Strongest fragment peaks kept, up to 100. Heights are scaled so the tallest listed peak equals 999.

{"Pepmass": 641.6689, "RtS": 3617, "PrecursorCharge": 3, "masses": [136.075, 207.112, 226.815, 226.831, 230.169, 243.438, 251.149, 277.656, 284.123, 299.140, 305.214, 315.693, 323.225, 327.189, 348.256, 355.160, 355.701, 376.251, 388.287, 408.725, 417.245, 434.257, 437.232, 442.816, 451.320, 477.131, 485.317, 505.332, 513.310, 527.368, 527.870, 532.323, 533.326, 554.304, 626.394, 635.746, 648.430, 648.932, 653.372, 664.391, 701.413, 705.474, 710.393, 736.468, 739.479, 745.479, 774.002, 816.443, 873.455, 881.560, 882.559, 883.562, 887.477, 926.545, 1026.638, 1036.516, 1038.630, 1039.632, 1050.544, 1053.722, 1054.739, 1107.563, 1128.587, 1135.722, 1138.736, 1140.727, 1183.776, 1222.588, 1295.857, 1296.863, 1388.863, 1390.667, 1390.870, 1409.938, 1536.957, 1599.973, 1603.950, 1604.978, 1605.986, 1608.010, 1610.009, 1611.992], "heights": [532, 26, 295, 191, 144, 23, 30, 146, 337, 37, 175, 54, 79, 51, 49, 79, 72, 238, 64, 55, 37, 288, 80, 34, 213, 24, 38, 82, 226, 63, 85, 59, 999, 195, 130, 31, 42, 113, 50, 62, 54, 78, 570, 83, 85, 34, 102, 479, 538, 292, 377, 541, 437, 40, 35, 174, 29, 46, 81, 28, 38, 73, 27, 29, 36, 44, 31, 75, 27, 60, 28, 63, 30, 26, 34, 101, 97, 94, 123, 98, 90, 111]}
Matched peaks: y3 417.245 | y4 554.304 | y4 2+ 277.656 | y5 653.372 | y5 2+ 327.189 | y6 710.393 | y6 2+ 355.701 | y7 873.455 | y7 2+ 437.232 | y8 1036.516 | y9 1107.563 | y10 1222.588 | y12 1390.667 | b1 434.257 | b2 533.326 | b4 701.413 | b5 816.443 | b6 887.477 | b7 1050.544 | a2 505.332 | internal PAD 284.123 | internal PADA 355.160 | imm Y 136.075 | tag ion 305.214
Interpretation: (+304.21)-EVPADAYYGVHT(+27.99)LR
Estimated confidence: good
Calculated mass: 1921.9859 Da; Error: -0.5 ppm; Intensity explained: 52%; Neutral mass: 1921.985 Da

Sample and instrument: Digestion was done with trypsin. Mass spectrometer: Orbitrap Fusion Lumos.